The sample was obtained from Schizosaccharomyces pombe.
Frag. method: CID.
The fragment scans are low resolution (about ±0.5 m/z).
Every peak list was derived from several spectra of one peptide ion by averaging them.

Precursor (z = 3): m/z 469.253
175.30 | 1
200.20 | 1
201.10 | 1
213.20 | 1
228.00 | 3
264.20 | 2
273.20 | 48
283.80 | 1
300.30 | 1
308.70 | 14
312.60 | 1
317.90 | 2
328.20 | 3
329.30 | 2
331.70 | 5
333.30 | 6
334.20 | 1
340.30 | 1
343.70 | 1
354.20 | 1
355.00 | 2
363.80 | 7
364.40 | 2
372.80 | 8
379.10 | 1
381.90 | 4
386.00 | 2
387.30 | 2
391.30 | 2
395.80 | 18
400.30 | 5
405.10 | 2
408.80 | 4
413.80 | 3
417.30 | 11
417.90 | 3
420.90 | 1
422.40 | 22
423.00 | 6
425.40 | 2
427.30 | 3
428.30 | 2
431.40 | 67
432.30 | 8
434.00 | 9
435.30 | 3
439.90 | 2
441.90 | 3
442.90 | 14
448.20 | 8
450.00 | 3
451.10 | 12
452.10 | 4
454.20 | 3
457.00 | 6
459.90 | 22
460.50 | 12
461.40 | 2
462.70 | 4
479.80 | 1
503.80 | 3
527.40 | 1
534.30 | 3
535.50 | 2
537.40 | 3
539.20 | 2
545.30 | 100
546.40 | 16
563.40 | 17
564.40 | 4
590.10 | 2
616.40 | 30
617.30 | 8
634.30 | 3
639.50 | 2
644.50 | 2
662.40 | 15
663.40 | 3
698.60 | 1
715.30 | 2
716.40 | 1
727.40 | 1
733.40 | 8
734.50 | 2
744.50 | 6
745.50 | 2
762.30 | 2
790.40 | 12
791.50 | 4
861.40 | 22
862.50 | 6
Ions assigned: y3 = 333.30; y4 = 448.20; y5 = 545.30; y5++ = 273.20; y6++ = 308.70; y7 = 744.50; y7++ = 372.80; y9++ = 503.80; b4 = 400.30; b5 = 563.40; b6 = 662.40; b6++ = 331.70; b7 = 790.40; b7++ = 395.80; b8 = 861.40; b8++ = 431.40; b10++ = 537.40; y8++ or b8-H2O++ = 422.40; y6 or b12++ = 616.40; y5 isotope = 546.40; b5 isotope = 564.40; b6 isotope = 663.40; y7 isotope = 745.50; b7 isotope = 791.50; b8 isotope = 862.50
Leading candidate: KVTAYVQAPDGTR, probability 99%
Molecular formula: C61H100N18O20; Matched intensity: 65%; Bonds covered: 7 of 12; Species: Schizosaccharomyces pombe